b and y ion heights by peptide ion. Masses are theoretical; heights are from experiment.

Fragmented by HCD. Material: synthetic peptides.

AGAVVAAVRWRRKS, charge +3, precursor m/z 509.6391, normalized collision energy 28
  (106.050 : 363) = y1
  (129.066 : 168) = b2
  (200.103 : 388) = b3
  (234.145 : 70) = y2
  (299.171 : 334) = b4
  (390.246 : 39) = y3
  (398.240 : 59) = b5
  (529.820 : 128) = y8^2+
  (565.339 : 412) = y9^2+
  (614.873 : 999) = y10^2+
  (664.407 : 411) = y11^2+
  (699.926 : 319) = y12^2+
  (728.436 : 417) = y13^2+

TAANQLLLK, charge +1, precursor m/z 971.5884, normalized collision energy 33
  (147.113 : 179) = y1
  (173.092 : 285) = b2
  (244.129 : 282) = b3
  (260.197 : 278) = y2
  (358.172 : 468) = b4
  (373.281 : 499) = y3
  (486.231 : 952) = b5
  (486.365 : 595) = y4
  (599.315 : 999) = b6
  (614.424 : 132) = y5
  (712.399 : 448) = b7
  (728.466 : 228) = y6
  (799.504 : 230) = y7
  (825.483 : 118) = b8

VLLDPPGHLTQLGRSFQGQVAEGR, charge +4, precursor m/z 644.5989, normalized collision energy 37
  (175.119 : 150) = y1
  (213.160 : 415) = b2
  (232.140 : 218) = y2
  (326.244 : 30) = b3
  (432.220 : 71) = y4
  (531.289 : 40) = y5
  (628.666 : 126) = y17^3+
  (646.329 : 106) = y12^2+
  (647.673 : 39) = y18^3+
  (659.347 : 28) = y6
  (680.024 : 296) = y19^3+
  (702.871 : 75) = y13^2+
  (712.375 : 999) = y20^3+
  (716.369 : 60) = y7
  (766.900 : 110) = y14^2+
  (817.424 : 309) = y15^2+
  (844.427 : 56) = y8
  (873.966 : 286) = y16^2+
  (942.495 : 107) = y17^2+
  (971.006 : 160) = y18^2+
  (1019.532 : 361) = y19^2+
  (1068.059 : 91) = y20^2+

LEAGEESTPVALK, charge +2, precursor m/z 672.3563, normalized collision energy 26
  (147.113 : 150) = y1
  (243.134 : 999) = b2
  (260.197 : 96) = y2
  (314.171 : 195) = b3
  (331.234 : 132) = y3
  (371.193 : 66) = b4
  (487.264 : 14) = y9^2+
  (500.235 : 62) = b5
  (515.774 : 19) = y10^2+
  (527.355 : 281) = y5
  (551.293 : 123) = y11^2+
  (615.814 : 29) = y12^2+
  (628.403 : 122) = y6
  (629.278 : 58) = b6
  (715.435 : 279) = y7
  (716.310 : 14) = b7
  (844.477 : 273) = y8
  (973.520 : 94) = y9
  (1030.542 : 253) = y10
  (1084.516 : 28) = b11
  (1101.579 : 507) = y11
  (1230.621 : 33) = y12

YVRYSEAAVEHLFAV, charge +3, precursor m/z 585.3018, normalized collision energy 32
  (118.086 : 492) = y1
  (189.123 : 283) = y2
  (399.693 : 49) = b6^2+
  (419.240 : 40) = b3
  (435.211 : 82) = b7^2+
  (520.264 : 33) = b9^2+
  (586.335 : 33) = y5
  (653.315 : 999) = b11^2+
  (669.336 : 34) = b5
  (709.857 : 599) = b12^2+
  (715.377 : 36) = y6
  (783.391 : 381) = b13^2+
  (798.378 : 276) = b6
  (814.446 : 49) = y7
  (818.910 : 144) = b14^2+
  (869.415 : 188) = b7
  (885.483 : 69) = y8
  (940.452 : 185) = b8
  (1039.521 : 86) = b9
  (1168.563 : 324) = b10

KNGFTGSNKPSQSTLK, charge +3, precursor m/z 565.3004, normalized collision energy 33
  (147.113 : 161) = y1
  (243.145 : 100) = b2
  (260.197 : 94) = y2
  (380.714 : 250) = y7^2+
  (573.809 : 74) = y11^2+
  (605.304 : 50) = b6
  (624.333 : 89) = y12^2+
  (663.367 : 118) = y6
  (692.336 : 99) = b7
  (726.378 : 261) = y14^2+
  (760.420 : 999) = y7
  (774.394 : 100) = b15^2+
  (783.400 : 295) = y15^2+
  (806.379 : 121) = b8
  (934.474 : 92) = b9

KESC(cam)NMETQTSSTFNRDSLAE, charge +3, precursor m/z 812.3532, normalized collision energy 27
  (148.060 : 999) = y1
  (219.098 : 854) = y2
  (490.694 : 138) = b8^2+
  (605.247 : 234) = b10^2+
  (750.291 : 235) = b6
  (804.385 : 392) = y7
  (879.333 : 455) = b7
  (951.453 : 455) = y8
  (980.381 : 155) = b8
  (1052.439 : 655) = b18^2+
  (1108.981 : 607) = b19^2+
  (1139.533 : 391) = y10
  (1144.500 : 402) = b20^2+
  (1226.565 : 374) = y11

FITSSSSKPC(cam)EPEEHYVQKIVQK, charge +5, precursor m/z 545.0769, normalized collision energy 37
  (147.113 : 788) = y1
  (244.166 : 149) = y4^2+
  (261.160 : 999) = b2
  (275.171 : 622) = y2
  (362.207 : 112) = b3
  (374.240 : 836) = y3
  (487.324 : 326) = y4
  (499.940 : 70) = y12^3+
  (503.308 : 87) = y8^2+
  (571.838 : 206) = y9^2+
  (615.419 : 200) = y5
  (628.649 : 185) = y15^3+
  (636.359 : 130) = y10^2+
  (729.369 : 114) = y18^3+
  (743.477 : 292) = y6
  (749.407 : 506) = y12^2+
  (758.379 : 216) = y19^3+
  (787.390 : 132) = y20^3+
  (842.546 : 376) = y7
  (893.943 : 193) = y14^2+
  (942.470 : 914) = y15^2+
  (1005.609 : 311) = y8
  (1142.668 : 100) = y9
  (1497.806 : 164) = y12

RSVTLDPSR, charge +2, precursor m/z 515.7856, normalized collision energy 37
  (175.119 : 195) = y1
  (244.140 : 11) = b2
  (262.151 : 11) = y2
  (336.687 : 2) = b6^2+
  (343.209 : 5) = b3
  (359.204 : 999) = y3
  (385.214 : 4) = b7^2+
  (444.257 : 19) = b4
  (474.231 : 6) = y4
  (557.341 : 42) = b5
  (587.315 : 6) = y5
  (672.367 : 763) = b6
  (688.362 : 17) = y6
  (769.420 : 3) = b7
  (787.431 : 15) = y7
  (856.452 : 15) = b8
  (874.463 : 33) = y8